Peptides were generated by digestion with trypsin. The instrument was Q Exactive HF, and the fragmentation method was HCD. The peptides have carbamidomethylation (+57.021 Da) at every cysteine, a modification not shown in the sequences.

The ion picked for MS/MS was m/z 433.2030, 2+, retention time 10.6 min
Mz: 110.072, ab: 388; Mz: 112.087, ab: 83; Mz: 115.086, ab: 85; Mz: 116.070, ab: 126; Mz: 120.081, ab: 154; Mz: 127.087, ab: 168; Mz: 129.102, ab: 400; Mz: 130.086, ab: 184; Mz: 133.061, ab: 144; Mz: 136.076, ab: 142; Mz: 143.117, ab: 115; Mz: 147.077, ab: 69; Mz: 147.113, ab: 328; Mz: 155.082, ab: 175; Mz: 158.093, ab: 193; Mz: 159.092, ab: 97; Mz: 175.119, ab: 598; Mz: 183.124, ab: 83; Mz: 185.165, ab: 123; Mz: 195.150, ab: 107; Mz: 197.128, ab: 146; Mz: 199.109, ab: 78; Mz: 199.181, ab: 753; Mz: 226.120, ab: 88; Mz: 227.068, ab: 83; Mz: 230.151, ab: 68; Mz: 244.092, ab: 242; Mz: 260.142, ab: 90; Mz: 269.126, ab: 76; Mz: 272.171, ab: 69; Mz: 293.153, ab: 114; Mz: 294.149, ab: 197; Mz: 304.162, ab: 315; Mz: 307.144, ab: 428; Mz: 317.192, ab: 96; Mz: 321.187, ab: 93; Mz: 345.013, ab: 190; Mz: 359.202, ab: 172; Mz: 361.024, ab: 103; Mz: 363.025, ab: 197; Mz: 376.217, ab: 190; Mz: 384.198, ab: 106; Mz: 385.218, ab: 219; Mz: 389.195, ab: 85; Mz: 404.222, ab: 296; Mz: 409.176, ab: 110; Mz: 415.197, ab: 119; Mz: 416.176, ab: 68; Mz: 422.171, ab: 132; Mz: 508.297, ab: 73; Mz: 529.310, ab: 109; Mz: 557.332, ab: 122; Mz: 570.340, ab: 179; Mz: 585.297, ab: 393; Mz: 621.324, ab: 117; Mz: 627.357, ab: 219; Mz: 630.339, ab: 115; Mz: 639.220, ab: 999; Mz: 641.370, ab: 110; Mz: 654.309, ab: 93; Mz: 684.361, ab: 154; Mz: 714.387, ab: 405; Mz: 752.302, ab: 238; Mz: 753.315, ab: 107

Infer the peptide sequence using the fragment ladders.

Precursor (2+) at m/z 433.2030: neutral mass 864.391 Da.

The y series is read from the C-terminus and starts from water plus a proton (19.018):
y1 147.113: +128.095 = K
y2 307.144: +160.031 = C(+57.02)
y3 422.171: +115.027 = D
y5 639.220: +217.049 = a gap (could be C(+57.02) + G, in either order)
y6 752.302: +113.082 = L/I
Step from the last y ion to MH+: 113.10 = L/I

Together the steps give LL[gap 217.049]DCK, with each open stretch written as its mass. L is written for L/I.

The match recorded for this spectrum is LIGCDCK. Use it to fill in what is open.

Gap 217.049 -> GC(cam) (217.052)
Its calculated mass is 864.383 Da, and the precursor gives 864.391.

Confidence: 90%
Ion assignments:
y1: 147.113
y2: 307.144
y3: 422.171
y5: 639.220
y6: 752.302
y1-H2O: 129.102
y1-NH3: 130.086
a2: 199.181